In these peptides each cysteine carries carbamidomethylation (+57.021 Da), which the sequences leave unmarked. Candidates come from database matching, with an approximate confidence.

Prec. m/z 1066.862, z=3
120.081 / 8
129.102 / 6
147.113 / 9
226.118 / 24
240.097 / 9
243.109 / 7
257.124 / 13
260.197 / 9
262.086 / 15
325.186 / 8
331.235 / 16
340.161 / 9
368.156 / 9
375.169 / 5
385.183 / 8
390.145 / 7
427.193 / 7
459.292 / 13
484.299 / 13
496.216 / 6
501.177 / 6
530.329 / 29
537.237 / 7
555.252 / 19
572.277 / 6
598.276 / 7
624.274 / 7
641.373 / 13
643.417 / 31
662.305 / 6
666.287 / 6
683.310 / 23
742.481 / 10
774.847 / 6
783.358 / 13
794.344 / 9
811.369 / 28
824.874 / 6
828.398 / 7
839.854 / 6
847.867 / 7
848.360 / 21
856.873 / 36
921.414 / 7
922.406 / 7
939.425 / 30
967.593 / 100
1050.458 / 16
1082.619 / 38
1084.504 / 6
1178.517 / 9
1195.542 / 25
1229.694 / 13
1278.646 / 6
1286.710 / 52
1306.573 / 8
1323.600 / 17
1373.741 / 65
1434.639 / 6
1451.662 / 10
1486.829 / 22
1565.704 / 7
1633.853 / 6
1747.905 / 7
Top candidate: PQGGSQQQQQQQQNM(ox)LSGFDPQVLAQALK
Confidence: very strong, 99%
Chemical formula: C134H216N42O47S | Calculated mass: 3197.5524 Da | Backbone bonds with an ion: 24 of 28 | Precursor neutral mass: 3197.564 Da | Peptide ends: one end was not made by the enzyme | Residues whose order the peaks leave open: P1-Q2, P21-Q22
Fragment matches:
120.081 → F immonium
129.102 → y1-H2O
147.113 → y1
226.118 → b2
243.109 → int. QN
257.124 → int. QQ
260.197 → y2
262.086 → int. NM(ox)
325.186 → int. PQV
331.235 → y3
340.161 → b4
375.169 → int. NM(ox)L
385.183 → int. QQQ
390.145 → int. QNM(ox)
427.193 → b5
459.292 → y4
484.299 → y9 2+
530.329 → y5
537.237 → b6-H2O
555.252 → b6
643.417 → y6
666.287 → b7-NH3
683.310 → b7
742.481 → y7
794.344 → b8-NH3
811.369 → b8
921.414 → b9-H2O
922.406 → b9-NH3
939.425 → b9
967.593 → y9
1050.458 → b10-NH3
1082.619 → y10
1178.517 → b11-NH3
1195.542 → b11
1229.694 → y11
1286.710 → y12
1306.573 → b12-NH3
1323.600 → b12
1373.741 → y13
1434.639 → b13-NH3
1451.662 → b13
1486.829 → y14
1565.704 → b14
1633.853 → y15
1747.905 → y16

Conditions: Digestion was done with trypsin. Instrument: Orbitrap Exploris 480; fragmentation: HCD.